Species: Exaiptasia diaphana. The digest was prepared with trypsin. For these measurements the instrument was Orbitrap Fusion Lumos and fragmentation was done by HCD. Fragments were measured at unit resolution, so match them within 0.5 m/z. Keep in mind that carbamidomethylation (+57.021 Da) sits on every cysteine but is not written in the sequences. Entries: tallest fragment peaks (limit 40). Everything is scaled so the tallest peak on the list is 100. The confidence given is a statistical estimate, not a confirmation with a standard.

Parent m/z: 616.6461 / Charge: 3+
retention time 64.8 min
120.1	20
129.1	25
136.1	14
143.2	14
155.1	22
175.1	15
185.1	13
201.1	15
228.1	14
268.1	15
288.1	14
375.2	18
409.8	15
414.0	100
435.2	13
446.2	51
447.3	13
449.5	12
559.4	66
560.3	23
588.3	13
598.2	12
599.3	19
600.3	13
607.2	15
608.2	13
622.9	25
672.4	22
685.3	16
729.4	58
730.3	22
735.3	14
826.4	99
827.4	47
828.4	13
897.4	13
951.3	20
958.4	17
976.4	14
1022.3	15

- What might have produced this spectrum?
  1. LSSM[+15.9949]GDQTDAPGIIASLR	very strong, 99%

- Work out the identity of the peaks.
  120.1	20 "?"
129.1	25 "?"
136.1	14 "?"
143.2	14 "?"
155.1	22 "?"
175.1	15 "y1"
185.1	13 "?"
201.1	15 "b2"
228.1	14 "?"
268.1	15 "?"
288.1	14 "b3 or y2"
375.2	18 "y3"
409.8	15 "?"
414.0	100 "y8 2+"
435.2	13 "b4"
446.2	51 "y4"
447.3	13 "y4 isotope"
449.5	12 "y9 2+"
559.4	66 "y5"
560.3	23 "?"
588.3	13 "?"
598.2	12 "?"
599.3	19 "?"
600.3	13 "?"
607.2	15 "b6"
608.2	13 "?"
622.9	25 "?"
672.4	22 "y6"
685.3	16 "?"
729.4	58 "y7"
730.3	22 "y7 isotope"
735.3	14 "b7"
826.4	99 "y8"
827.4	47 "y8 isotope"
828.4	13 "?"
897.4	13 "y9"
951.3	20 "b9"
958.4	17 "?"
976.4	14 "?"
1022.3	15 "b10"